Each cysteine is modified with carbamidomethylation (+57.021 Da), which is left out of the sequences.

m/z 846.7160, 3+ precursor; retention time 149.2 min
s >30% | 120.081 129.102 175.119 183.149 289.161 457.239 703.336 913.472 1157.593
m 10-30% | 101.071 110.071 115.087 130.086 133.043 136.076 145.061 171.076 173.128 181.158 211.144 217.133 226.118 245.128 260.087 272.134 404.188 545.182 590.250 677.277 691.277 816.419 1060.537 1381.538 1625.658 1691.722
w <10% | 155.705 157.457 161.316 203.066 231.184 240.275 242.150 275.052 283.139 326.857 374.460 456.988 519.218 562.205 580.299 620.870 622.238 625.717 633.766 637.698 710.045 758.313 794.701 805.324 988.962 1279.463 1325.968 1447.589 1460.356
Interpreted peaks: 175.119 = y1 +R, 289.161 = y2 +N, 404.188 = y3 +D, 519.218 = y4 +D, 590.250 = y5 +A, 703.336 = y6 +I, 816.419 = y7 +I, 913.472 = y8 +P, 457.239 = y8++, 1060.537 = y9 +F, 1157.593 = y10 +P, 988.962 = y17++, 145.061 = b2 +SG, 260.087 = b3 +D, 562.205 = b6 +SNT, 1381.538 = b13, 691.277 = b13++, 1625.658 = b15 +PF, 272.134 = y2-NH3, 545.182 = b6-NH3, 183.149 = int LP-CO, 203.066 = int DS, 211.144 = int LP, 217.133 = int PF-CO, 245.128 = int PF, 120.081 = imm. F, 133.043 = imm. C(cam)
Proposed peptide: SGDSNTCCSGNKLPFPIIADDNR, secure, 99%
Mods: only the fixed ones
Molecular formula: C103H164N32O39S2
Monoisotopic mass: 2537.1275 Da
Precursor mass error: -0.5 ppm
Intensity explained: 63%
Bond coverage: 13 of 22

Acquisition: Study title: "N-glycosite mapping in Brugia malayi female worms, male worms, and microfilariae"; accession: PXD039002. The sample was taken from Brugia malayi. Conditions of this sample: material: whole worms; time: adult male; treatment: PNGase F deglycosylation in 18O water; extract: total tryptic peptides (no enrichment). Digestion protease: trypsin. Source instrument: Q Exactive.